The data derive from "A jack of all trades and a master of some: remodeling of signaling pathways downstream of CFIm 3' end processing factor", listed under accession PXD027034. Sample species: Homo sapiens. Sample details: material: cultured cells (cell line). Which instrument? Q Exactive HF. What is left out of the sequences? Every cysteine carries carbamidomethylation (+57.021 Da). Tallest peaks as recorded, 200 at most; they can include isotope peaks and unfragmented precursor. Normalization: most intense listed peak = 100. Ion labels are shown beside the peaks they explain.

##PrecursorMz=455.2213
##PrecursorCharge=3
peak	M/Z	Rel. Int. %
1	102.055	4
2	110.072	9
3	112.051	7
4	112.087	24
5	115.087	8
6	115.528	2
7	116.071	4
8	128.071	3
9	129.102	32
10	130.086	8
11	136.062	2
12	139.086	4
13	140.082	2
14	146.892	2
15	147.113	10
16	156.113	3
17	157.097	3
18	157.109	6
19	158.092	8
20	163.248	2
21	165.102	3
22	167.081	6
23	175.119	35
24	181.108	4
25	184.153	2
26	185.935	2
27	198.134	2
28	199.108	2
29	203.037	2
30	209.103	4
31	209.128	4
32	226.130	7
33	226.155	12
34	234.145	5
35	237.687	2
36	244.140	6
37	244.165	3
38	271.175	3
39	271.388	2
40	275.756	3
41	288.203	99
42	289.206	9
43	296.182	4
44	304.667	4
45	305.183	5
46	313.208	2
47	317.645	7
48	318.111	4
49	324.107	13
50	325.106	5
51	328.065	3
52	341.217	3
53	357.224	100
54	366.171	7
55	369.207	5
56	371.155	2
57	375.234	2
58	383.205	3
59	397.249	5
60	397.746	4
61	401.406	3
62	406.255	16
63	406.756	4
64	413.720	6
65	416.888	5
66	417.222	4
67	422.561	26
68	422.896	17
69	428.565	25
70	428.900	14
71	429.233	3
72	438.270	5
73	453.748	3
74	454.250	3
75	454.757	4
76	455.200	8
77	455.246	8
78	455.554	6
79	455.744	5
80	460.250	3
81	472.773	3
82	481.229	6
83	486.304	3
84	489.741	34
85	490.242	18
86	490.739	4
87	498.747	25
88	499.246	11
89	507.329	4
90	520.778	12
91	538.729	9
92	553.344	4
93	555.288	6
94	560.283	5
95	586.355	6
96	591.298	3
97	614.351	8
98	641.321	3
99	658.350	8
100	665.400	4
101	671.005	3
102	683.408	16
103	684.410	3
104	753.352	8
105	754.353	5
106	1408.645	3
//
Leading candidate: not identified
Measured neutral mass: 1362.642 Da